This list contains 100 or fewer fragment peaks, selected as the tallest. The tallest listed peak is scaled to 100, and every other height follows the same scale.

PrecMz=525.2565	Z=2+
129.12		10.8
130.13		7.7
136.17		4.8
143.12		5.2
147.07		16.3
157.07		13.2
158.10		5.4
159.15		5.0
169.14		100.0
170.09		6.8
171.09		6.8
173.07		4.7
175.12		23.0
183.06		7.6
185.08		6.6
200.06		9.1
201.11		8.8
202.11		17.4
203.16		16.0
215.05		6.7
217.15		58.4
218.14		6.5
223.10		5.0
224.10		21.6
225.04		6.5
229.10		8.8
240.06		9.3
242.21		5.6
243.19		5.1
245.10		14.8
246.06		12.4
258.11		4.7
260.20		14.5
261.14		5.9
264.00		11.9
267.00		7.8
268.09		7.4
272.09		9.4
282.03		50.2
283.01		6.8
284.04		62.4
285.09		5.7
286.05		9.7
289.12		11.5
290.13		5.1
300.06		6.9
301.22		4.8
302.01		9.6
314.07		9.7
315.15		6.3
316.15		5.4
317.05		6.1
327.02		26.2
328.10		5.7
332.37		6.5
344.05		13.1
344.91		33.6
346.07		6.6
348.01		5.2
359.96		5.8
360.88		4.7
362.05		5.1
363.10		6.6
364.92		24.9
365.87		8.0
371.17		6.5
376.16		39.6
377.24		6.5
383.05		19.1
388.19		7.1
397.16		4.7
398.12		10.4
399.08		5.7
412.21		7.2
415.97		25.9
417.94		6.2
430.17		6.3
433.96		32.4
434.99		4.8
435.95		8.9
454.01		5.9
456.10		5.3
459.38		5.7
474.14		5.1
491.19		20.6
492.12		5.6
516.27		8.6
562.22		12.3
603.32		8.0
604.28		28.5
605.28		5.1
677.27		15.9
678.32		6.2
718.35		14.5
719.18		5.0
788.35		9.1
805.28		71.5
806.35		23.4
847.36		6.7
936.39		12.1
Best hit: no peptide assigned
Measured neutral mass: 1048.498 Da

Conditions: The sample was prepared from Mus musculus. Mass spectrometer used: Orbitrap Fusion Lumos. The fragment scans are low resolution (about ±0.5 m/z).